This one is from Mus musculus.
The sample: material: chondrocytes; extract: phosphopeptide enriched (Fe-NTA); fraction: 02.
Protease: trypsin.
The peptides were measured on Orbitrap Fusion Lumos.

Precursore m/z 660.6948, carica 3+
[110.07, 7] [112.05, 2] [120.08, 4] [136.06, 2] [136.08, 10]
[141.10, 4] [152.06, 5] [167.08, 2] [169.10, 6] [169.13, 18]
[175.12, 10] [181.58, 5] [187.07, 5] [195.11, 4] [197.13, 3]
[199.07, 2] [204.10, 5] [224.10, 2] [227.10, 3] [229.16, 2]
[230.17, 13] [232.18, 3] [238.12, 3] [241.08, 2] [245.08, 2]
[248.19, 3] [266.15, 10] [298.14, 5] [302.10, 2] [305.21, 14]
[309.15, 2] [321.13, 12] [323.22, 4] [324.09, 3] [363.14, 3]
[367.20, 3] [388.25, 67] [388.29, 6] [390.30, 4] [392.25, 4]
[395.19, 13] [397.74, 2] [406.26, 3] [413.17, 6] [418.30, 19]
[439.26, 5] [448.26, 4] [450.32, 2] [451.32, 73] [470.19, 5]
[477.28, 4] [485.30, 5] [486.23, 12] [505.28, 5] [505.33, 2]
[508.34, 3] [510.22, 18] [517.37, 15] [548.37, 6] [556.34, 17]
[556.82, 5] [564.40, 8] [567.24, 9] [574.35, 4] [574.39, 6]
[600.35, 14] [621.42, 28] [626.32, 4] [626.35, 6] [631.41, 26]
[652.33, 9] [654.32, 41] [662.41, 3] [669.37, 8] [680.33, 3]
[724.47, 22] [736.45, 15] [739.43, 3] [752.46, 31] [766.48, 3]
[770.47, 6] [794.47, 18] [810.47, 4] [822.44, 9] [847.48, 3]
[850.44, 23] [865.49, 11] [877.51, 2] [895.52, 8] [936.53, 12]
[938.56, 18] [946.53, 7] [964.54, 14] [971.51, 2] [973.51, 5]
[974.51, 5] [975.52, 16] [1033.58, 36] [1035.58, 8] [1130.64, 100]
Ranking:
1) (+304.21)-T(+79.97)PAPVPPAEDGIK(+304.21) 99%
Calculated monoisotopic mass: 1979.0626 Da
Explained intensity: 53%
Organism: Mus musculus
Precursor neutral mass: 1979.063 Da
Cleavage: one end was not made by the enzyme
Order taken from the database: P2-A3, P4-V5
What each peak is: y8 at 1130.64; y1 at 451.32; b3 at 654.32; y7 at 1033.58; b5-H3PO4 at 752.46; y3 at 621.42; b5 at 850.44; int. PV-CO at 169.13; int. PPAED at 510.22; b3-H3PO4 at 556.34; y4 at 736.45; tag ion at 305.21; int. PPAE at 395.19; b1 at 486.23; y6 at 936.53; y5 at 865.49; int. PAP at 266.15; a5 at 822.44; int. PPAEDG at 567.24; y2 at 564.40; int. PAED at 413.17; int. PA at 169.10; int. PAE at 298.14; b2-H3PO4 at 485.30; y8-H2O 2+ at 556.82; int. PAEDG at 470.19; int. PA-CO at 141.10; int. PP at 195.11; a3 at 626.32; y5-H2O at 847.48; int. PV at 197.13; int. ED at 245.08; int. EDG at 302.10